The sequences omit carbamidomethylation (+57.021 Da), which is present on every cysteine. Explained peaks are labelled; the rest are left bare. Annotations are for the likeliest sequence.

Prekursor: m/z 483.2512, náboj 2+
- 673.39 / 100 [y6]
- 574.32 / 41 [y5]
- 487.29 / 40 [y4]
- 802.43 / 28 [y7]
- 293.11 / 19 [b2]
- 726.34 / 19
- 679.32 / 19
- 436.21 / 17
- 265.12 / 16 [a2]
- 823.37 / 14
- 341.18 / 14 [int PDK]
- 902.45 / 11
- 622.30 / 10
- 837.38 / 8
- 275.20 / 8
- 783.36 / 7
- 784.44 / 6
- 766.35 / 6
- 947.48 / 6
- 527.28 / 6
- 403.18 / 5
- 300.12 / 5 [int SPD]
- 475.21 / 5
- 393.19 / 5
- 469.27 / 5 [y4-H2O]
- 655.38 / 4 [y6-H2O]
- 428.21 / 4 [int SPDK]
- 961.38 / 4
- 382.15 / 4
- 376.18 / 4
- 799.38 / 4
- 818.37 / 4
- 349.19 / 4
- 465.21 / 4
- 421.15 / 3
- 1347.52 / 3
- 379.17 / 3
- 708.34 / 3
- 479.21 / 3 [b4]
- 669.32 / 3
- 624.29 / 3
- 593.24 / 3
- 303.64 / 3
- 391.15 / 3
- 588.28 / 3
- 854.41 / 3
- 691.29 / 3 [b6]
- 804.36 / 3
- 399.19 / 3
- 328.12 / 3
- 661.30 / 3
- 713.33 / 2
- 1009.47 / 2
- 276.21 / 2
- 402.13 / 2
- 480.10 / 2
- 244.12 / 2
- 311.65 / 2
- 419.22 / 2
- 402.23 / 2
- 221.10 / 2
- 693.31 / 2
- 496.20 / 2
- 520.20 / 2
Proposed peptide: YEVSPDKK [near certain, 99%]
PTMs: none
Intensity explained: 53%
Backbone bonds with an ion: 5 of 7
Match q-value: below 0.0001
Organism: Flavobacterium johnsoniae
Neutral mass: 964.488 Da

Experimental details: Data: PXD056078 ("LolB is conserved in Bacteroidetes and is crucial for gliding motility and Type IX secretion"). Origin (species): Flavobacterium johnsoniae. Enzyme used for proteolysis: trypsin. Instrument = timsTOF Pro.